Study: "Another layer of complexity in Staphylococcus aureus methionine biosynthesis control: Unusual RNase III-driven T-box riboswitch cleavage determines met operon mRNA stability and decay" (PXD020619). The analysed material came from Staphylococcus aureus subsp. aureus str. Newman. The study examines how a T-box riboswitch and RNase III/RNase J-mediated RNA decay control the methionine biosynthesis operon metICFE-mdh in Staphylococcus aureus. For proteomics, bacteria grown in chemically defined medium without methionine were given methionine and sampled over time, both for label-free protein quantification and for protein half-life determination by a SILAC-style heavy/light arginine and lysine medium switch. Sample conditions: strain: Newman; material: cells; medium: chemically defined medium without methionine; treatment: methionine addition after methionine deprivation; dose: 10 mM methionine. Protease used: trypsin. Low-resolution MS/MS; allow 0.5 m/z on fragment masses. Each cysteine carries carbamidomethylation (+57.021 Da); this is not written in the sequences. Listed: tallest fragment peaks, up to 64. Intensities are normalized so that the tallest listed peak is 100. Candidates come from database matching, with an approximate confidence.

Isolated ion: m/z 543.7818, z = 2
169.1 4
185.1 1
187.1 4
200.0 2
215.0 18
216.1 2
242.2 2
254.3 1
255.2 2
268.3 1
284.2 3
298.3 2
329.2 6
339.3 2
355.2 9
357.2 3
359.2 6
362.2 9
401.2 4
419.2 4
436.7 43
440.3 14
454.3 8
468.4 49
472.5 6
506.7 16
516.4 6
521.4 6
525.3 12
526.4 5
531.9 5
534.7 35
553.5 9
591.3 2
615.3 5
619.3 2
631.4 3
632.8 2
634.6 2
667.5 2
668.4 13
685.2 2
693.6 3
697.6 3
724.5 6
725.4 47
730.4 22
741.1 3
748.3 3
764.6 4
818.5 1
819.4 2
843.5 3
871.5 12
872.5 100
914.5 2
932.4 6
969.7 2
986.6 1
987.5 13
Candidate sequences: {"VDFGDVDALK(+8)": "99%"}
PTMs: a heavy SILAC label on K10
Error: +0.6 ppm
Intensity explained: 63%
Backbone bonds with an ion: 9 of 9
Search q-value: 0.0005
From protein: Ornithine aminotransferase 2 (rocD2, P60297)
Organism: Staphylococcus aureus
Measured neutral mass: 1085.549 Da
Residues whose order the peaks leave open: none
Explained peaks: 187.1 = a2+ | 215.0 = b2+ | 268.3 = y2+ | 339.3 = y3+ | 362.2 = b3+ | 401.2 = b4-H2O+ | 419.2 = b4+ | 436.7 = y8++ | 454.3 = y4+ | 516.4 = b5-H2O+ | 534.7 = precursor-H2O++ | 553.5 = y5+ | 615.3 = b6-H2O+ | 668.4 = y6+ | 725.4 = y7+ | 730.4 = b7-H2O+ | 748.3 = b7+ | 819.4 = b8+ | 872.5 = y8+ | 932.4 = b9+ | 987.5 = y9+